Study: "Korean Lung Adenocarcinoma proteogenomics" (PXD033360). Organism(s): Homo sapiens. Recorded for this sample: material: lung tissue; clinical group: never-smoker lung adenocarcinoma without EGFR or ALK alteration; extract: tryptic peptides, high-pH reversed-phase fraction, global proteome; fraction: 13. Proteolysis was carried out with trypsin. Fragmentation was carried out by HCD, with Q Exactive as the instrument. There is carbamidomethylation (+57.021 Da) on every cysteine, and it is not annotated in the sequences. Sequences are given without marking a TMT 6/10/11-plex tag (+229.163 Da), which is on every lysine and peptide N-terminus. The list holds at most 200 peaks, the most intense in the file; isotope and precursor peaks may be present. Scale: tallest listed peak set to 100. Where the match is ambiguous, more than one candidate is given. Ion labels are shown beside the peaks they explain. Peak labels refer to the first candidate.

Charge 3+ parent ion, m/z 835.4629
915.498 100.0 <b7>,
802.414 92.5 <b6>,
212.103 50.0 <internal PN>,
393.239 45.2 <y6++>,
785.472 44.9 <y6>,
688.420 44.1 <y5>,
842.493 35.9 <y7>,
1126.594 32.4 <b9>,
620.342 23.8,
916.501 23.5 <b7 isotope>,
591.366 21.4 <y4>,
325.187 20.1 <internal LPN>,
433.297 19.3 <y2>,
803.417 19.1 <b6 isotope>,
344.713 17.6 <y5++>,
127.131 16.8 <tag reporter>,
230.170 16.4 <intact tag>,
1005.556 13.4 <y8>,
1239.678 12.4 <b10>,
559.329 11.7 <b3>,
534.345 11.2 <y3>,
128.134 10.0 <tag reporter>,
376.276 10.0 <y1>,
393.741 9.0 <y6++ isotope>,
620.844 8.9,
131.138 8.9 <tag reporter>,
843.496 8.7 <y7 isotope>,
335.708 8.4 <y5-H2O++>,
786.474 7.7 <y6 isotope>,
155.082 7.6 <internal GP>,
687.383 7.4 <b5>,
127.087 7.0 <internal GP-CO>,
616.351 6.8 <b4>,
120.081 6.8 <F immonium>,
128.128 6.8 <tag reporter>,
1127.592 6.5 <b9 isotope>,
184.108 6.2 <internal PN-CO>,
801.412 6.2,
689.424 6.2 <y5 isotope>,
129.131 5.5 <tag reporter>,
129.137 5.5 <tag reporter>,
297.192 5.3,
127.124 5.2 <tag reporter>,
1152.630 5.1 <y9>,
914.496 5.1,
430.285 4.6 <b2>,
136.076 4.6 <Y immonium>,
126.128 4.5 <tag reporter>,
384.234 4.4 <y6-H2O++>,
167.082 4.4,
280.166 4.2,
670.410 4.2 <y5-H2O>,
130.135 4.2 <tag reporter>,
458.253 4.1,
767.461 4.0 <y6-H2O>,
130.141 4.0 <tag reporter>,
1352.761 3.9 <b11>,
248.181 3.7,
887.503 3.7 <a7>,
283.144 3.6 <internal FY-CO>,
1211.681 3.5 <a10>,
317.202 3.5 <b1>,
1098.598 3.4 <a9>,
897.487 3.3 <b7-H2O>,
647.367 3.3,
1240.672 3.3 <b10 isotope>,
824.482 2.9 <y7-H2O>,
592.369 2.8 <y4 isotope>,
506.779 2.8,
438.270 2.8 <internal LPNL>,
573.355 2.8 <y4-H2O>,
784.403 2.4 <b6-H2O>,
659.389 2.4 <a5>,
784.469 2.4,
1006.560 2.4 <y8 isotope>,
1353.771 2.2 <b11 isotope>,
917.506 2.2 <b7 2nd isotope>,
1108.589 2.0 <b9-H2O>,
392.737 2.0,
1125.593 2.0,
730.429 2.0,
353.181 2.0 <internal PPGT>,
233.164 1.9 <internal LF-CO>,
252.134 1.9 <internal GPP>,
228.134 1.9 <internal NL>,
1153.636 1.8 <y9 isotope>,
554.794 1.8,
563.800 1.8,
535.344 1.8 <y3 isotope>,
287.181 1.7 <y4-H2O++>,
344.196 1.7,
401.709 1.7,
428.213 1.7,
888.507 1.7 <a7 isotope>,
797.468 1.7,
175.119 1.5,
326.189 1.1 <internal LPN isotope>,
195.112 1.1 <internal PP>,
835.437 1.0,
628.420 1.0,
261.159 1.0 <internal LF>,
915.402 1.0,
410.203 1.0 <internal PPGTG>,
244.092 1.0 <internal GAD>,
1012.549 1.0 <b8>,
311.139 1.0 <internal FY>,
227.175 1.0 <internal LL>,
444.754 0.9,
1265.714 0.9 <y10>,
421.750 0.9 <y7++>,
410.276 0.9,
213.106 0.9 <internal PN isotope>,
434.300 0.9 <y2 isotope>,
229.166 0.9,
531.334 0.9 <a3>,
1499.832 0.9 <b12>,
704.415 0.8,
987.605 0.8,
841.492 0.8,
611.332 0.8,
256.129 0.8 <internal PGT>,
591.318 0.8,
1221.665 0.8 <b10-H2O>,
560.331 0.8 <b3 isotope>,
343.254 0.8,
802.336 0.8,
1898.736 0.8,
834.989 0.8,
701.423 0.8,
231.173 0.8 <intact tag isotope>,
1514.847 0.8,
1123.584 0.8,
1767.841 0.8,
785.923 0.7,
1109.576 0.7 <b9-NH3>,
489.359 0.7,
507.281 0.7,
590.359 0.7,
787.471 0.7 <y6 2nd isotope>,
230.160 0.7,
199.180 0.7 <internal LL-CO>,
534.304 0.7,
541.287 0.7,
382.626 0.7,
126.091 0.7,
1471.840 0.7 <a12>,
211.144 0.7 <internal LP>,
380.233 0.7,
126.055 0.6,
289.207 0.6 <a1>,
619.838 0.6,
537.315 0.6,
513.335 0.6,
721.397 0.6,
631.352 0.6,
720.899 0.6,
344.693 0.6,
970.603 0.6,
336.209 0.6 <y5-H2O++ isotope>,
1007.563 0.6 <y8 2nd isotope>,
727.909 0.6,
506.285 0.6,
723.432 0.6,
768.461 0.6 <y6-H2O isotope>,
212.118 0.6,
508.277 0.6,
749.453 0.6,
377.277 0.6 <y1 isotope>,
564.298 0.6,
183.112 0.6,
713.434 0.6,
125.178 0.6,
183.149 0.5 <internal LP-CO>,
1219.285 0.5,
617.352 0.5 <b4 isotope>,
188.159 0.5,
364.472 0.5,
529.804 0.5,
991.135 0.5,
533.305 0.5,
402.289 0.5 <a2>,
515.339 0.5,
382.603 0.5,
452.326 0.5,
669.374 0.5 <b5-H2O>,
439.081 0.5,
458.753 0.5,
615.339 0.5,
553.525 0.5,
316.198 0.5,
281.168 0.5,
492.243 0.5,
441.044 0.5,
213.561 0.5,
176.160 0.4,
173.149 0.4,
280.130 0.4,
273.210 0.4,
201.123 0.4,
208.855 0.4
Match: SLEGADLPNLLFYGPPGTGK
Reliability: 99%
Also possible: none
PTMs: only the fixed ones | Elemental formula: C110[13C]8H184N24[15N]2O33 | Theoretical neutral mass: 2503.3728 Da | Taxon: Homo sapiens | Measured neutral mass: 2503.367 Da | Order not fixed by the main ion series: none